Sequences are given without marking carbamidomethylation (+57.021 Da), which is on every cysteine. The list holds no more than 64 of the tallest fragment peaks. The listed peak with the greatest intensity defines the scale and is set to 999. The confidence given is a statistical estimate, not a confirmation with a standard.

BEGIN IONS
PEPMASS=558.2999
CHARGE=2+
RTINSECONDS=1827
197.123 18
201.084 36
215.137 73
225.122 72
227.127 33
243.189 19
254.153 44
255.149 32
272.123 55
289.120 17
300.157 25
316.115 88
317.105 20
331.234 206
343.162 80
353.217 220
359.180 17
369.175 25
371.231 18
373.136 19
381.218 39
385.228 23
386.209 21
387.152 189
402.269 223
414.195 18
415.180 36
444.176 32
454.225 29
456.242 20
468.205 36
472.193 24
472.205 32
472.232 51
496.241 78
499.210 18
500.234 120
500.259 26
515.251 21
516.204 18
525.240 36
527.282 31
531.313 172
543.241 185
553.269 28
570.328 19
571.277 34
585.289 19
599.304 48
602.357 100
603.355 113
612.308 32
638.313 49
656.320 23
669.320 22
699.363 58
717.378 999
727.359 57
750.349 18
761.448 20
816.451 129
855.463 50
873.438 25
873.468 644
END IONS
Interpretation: ELGVDAEAIAK 99%
PTMs: none
Mass error: -1.6 ppm
Explained intensity: 66%
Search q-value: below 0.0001
Protein match: UDP-N-acetylmuramate--L-alanine ligase (murC, B8H086)
Organism: Caulobacter vibrioides
Precursor neutral mass: 1114.585 Da
Residues the ladder does not order: E1-L2, I9-K11
Identified fragments:
| m/z | ion |
|---|---|
| 215.137 | a2 |
| 225.122 | b2-H2O |
| 272.123 | int. GVD |
| 300.157 | b3 |
| 316.115 | int. DAE |
| 331.234 | y3 |
| 343.162 | int. GVDA |
| 381.218 | b4-H2O |
| 387.152 | int. DAEA |
| 402.269 | y4 |
| 415.180 | int. VDAE |
| 496.241 | b5-H2O |
| 531.313 | y5 |
| 585.289 | b6 |
| 602.357 | y6 |
| 699.363 | y7-H2O |
| 717.378 | y7 |
| 816.451 | y8 |
| 855.463 | y9-H2O |
| 873.468 | y9 |

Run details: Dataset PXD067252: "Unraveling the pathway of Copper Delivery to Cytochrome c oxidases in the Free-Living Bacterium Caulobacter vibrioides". Sampled organism(s): Caulobacter vibrioides NA1000. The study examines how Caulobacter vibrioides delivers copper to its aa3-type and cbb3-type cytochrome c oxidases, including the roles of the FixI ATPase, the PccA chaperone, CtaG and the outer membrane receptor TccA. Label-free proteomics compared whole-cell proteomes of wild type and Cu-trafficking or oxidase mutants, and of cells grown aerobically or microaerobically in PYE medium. Conditions of this sample: strain: NA1000; material: whole cells. Proteolysis was carried out with trypsin. Note that the instrument was timsTOF Pro.